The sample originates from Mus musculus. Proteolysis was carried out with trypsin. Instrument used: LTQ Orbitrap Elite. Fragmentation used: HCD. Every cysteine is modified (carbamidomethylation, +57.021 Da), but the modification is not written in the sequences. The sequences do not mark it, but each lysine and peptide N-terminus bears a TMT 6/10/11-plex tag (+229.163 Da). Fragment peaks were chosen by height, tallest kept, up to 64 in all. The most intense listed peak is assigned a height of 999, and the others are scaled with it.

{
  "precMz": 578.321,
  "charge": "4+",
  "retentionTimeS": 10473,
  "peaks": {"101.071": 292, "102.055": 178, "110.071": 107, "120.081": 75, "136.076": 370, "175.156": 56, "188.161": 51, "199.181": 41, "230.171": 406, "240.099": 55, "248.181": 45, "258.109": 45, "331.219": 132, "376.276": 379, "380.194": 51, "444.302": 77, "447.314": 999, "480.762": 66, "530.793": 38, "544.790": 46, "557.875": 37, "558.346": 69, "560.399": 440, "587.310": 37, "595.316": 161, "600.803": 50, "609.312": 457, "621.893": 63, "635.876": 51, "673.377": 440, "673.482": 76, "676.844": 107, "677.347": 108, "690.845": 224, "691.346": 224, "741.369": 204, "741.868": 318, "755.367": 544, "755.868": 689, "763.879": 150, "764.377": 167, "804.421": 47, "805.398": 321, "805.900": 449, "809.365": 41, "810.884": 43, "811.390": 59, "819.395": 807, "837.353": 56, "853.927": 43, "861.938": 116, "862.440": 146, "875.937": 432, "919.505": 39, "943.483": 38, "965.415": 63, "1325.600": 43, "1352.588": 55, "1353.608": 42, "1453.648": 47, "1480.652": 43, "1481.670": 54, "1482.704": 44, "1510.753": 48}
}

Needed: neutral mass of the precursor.
2309.255 Da, the result of (m/z minus 1.00728) times 4.

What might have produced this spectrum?
TLNDMRQEYEQLIAK
Assignment confidence: almost certain

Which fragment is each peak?
immonium Q = 101.071, immonium E = 102.055, immonium Y = 136.076, whole tag = 230.171, internal QE-H2O = 240.099, internal QE = 258.109, b1 = 331.219, y1 = 376.276, b2 = 444.302, y2 = 447.314, b6++ = 480.762, b7++ = 544.790, b3 = 558.346, y3 = 560.399, b8-NH3++ = 600.803, b8++ = 609.312, b4 = 673.377, y4 = 673.482, b9++ = 690.845, b9++ M+1 = 691.346, b10++ = 755.367, b10++ M+1 = 755.868, b5 = 804.421, b11-NH3++ = 810.884, b11-NH3++ M+1 = 811.390, b11++ = 819.395, b12++ = 875.937, b6-NH3 = 943.483

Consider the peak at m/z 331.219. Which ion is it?
The peak at m/z 331.219 belongs to b1, i.e. the first residue (T), charge 1+.

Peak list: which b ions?
b1, b2, b3, b4, b5, b6, b7, b8, b9, b10, b11 and b12.

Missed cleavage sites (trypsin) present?
1; cleavage was missed after R6.